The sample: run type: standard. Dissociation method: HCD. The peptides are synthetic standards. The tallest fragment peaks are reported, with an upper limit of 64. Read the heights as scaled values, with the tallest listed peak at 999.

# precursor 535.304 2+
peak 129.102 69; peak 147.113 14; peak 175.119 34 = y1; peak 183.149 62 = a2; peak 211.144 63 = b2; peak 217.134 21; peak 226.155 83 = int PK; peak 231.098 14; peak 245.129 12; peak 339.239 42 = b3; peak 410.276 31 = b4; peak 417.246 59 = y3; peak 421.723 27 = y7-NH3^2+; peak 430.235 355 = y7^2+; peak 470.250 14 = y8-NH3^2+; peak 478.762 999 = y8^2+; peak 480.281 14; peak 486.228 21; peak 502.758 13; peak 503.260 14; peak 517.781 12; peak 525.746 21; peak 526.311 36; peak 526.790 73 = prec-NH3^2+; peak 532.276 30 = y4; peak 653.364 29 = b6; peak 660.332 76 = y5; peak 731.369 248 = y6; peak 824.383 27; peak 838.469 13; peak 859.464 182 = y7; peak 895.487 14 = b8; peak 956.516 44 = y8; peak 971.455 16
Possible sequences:
1. LPKAQDLER (confidence 99%)
Formula: C46H80N14O15; Calculated monoisotopic mass: 1068.5928 Da; Matched intensity: 89%; Order not fixed by the main ion series: L7-E8